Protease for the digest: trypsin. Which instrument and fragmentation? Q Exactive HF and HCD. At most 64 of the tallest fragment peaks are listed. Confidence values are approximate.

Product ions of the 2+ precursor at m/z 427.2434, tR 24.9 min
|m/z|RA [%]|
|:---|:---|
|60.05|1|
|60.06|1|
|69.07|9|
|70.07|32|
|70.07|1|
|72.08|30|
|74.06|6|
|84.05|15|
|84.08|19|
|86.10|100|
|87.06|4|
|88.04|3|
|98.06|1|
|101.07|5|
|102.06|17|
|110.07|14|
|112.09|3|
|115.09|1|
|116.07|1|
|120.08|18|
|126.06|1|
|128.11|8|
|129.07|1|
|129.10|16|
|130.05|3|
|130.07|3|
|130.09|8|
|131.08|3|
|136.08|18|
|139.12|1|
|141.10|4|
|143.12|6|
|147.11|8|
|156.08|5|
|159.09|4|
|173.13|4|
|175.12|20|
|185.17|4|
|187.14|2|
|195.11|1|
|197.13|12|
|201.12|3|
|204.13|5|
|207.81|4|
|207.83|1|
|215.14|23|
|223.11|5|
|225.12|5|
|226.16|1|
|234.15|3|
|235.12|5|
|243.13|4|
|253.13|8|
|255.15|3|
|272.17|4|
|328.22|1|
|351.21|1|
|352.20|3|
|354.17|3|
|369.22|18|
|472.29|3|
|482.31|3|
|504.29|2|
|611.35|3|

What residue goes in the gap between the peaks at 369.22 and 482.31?
The two peaks differ by 113.09; this matches leucine or isoleucine (L/I), residue mass 113.08.

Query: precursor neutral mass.
Subtract 1.00728 from the m/z and multiply the result by 2: 852.472 Da.

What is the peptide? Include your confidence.
ELEIPPR
Match probability: 99%

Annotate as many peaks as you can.
70.07 [immonium P]; 84.05 [immonium E-H2O]; 86.10 [immonium L/I]; 102.06 [a1+]; 112.09 [immonium R-NH3]; 175.12 [y1+]; 195.11 [internal-PP]; 215.14 [a2+]; 225.12 [b2-H2O+]; 243.13 [b2+]; 255.15 [y2-NH3+]; 272.17 [y2+]; 351.21 [y3-H2O+]; 352.20 [y3-NH3+]; 354.17 [b3-H2O+]; 369.22 [y3+]; 482.31 [y4+]; 611.35 [y5+]

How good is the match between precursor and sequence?
The calculated m/z is 427.2425, so the error is +2.0 ppm.

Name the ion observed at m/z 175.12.
At m/z 175.12 the ion is y1+, which denotes the last residue (R), charge 1+.

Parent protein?
Ladinin-1 (LAD1, O00515), residues 137 to 143.